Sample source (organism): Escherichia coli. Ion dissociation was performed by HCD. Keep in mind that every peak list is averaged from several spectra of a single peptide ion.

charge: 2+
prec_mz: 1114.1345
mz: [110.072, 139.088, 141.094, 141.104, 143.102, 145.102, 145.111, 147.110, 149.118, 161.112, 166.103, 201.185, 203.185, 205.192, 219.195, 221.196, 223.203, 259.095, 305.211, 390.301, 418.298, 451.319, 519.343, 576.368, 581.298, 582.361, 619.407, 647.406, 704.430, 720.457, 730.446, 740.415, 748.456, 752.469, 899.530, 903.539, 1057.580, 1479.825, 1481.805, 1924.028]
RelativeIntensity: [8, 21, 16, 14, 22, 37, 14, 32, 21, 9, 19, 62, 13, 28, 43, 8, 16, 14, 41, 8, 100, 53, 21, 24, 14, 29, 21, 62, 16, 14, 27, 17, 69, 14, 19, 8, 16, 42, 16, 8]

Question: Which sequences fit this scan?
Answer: [iTRAQ8plex]-LTGATPPDTGIFGIMK[iTRAQ8plex]
Estimated probability: 0.99

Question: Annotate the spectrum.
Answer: {"451.319": "y1", "582.361": "y2", "752.469": "y4", "899.530": "y5", "1479.825": "y11", "740.415": "y11++", "418.298": "b1", "519.343": "b2", "576.368": "b3", "647.406": "b4", "748.456": "b5", "1057.580": "b8", "730.446": "b5-H2O", "390.301": "a1", "619.407": "a4", "720.457": "a5", "581.298": "int PPDTGI", "305.211": "cleaved tag"}

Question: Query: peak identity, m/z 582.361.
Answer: The ion at m/z 582.361 is y2, corresponding to the last 2 residues (MK), charge 1+.

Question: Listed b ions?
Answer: b1, b2, b3, b4, b5 and b8.